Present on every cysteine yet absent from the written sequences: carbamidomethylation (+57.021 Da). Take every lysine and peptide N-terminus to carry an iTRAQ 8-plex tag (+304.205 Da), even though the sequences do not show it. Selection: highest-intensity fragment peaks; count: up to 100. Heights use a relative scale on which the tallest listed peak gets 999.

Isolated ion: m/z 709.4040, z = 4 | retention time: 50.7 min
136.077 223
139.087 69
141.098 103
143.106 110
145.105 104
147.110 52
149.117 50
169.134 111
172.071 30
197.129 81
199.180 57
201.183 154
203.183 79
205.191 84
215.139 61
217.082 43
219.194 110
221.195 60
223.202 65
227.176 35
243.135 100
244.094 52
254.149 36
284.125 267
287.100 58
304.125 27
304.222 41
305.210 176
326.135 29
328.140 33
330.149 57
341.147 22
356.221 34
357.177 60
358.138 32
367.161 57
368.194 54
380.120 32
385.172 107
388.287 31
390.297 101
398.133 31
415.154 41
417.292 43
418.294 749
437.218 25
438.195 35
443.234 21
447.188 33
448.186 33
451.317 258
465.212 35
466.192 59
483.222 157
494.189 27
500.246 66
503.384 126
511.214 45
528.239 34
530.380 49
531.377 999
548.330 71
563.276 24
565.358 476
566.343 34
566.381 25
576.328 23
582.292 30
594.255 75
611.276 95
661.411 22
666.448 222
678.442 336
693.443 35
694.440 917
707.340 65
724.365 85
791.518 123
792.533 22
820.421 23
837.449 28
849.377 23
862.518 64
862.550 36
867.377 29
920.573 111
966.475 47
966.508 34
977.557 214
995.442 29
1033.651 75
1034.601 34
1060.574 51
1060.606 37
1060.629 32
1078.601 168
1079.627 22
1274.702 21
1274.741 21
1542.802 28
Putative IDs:
1) LLYPADTPVGNDQLLEILNK (confident, 99%)
Modifications: only the fixed ones
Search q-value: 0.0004
Organism: Felis catus
Order taken from the database: P4-D6, P8-L14
Interpreted peaks:
- 451.317: y1
- 565.358: y2
- 678.442: y3
- 791.518: y4
- 920.573: y5
- 1033.651: y6
- 418.294: b1
- 531.377: b2
- 694.440: b3
- 977.557: b6
- 1078.601: b7
- 548.330: y2-NH3
- 661.411: y3-NH3
- 1542.802: b12-H2O
- 390.297: a1
- 503.384: a2
- 666.448: a3
- 169.134: int. PV-CO
- 172.071: int. GN
- 197.129: int. PV
- 199.180: int. LL-CO
- 215.139: int. LE-CO
- 217.082: int. DT
- 227.176: int. LL
- 243.135: int. LE
- 254.149: int. PVG
- 284.125: int. PAD
- 357.177: int. DQL
- 368.194: int. PVGN
- 385.172: int. PADT
- 415.154: int. GNDQ
- 447.188: int. YPAD
- 611.276: int. PVGNDQ
- 136.077: immonium Y
- 305.210: intact tag

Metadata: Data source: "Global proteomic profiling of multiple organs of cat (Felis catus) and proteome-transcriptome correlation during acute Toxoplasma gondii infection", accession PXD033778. Taxonomy: Felis catus. The digestion used trypsin. MS instrument: TripleTOF 5600.